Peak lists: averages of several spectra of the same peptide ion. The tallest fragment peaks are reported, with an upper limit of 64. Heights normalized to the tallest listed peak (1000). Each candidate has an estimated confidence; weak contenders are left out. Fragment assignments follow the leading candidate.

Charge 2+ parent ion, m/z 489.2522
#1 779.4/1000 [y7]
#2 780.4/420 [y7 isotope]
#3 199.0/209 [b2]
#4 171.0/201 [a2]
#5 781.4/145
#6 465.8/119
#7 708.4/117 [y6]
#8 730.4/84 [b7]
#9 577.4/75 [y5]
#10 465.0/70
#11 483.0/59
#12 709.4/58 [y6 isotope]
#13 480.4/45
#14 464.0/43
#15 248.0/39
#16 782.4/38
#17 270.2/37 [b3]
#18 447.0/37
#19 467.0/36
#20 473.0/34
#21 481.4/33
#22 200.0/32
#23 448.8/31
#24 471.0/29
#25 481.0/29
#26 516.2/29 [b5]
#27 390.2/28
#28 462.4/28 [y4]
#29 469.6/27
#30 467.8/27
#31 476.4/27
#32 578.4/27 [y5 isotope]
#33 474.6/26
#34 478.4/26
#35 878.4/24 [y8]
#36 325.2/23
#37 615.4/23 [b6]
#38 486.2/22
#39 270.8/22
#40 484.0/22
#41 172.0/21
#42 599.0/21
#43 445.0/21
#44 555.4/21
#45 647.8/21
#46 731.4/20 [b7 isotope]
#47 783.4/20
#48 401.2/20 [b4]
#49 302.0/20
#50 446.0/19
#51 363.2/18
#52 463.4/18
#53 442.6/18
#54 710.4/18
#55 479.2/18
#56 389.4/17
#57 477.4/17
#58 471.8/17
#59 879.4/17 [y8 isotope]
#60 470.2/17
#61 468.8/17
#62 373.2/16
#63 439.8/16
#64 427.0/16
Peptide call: VVAMDVDTK [almost certain, 99%]
PTMs: none
Formula: C41H72N10O15S
Monoisotopic mass: 976.4899 Da
Cleavages seen: 7 of 8

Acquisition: Organism: Danio rerio. Spectra were acquired by CID fragmentation. Fragment tolerance: 0.5 m/z.